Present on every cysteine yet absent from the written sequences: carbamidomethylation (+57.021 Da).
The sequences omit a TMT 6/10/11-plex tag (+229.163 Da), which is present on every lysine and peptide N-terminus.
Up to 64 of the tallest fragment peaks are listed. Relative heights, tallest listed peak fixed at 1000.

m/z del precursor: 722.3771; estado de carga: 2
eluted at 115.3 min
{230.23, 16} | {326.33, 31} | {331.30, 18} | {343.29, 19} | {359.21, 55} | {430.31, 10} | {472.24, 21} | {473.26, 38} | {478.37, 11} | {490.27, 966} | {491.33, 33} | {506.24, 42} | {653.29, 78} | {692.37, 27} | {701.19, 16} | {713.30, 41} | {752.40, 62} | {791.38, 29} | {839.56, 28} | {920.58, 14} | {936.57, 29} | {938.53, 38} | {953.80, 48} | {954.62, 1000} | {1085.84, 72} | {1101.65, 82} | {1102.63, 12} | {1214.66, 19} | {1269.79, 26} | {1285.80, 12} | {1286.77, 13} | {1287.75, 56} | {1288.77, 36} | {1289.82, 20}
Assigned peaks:
343.29  y3 +PAR
490.27  y4 +F
692.37  y6 +SD
791.38  y7 +V
938.53  y8 +F
359.21  b1 +E
506.24  b2 +F
653.29  b3 +F
752.40  b4 +V
839.56  b5 +S
954.62  b6 +D
1101.65  b7 +F
1269.79  b9 +PA
326.33  y3-NH3
472.24  y4-H2O
473.26  y4-NH3
920.58  y8-H2O
936.57  b6-H2O
331.30  a1
478.37  a2
713.30  parent-H2O²⁺
491.33  y4 isotope
1102.63  b7 isotope
Candidate sequences:
* EFFVSDFPAR	0.99
Elemental formula: C66[13C]4H99N14[15N]O18
Mass error: -0.0 ppm
Explained intensity: 89%
Cleavages seen: 8 of 9
From protein: RidA family protein (PAPYR_7862, A0ABQ8UC34)
Protein positions: 89-98
Protein's organism: Paratrimastix pyriformis
Stretches of unproven order: P8-A9

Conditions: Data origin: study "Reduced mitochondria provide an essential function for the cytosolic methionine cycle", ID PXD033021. Sample source (organism): Paratrimastix pyriformis. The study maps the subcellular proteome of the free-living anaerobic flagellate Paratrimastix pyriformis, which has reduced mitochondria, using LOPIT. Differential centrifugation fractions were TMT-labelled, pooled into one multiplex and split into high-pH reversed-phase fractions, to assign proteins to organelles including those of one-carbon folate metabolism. Sample conditions: material: cells; tmt channels: differential centrifugation subcellular fractions (LOPIT). Cleavage enzyme: trypsin. Fragmentation by CID; spectra measured on Orbitrap Fusion. Fragment m/z values are accurate only to about 0.5.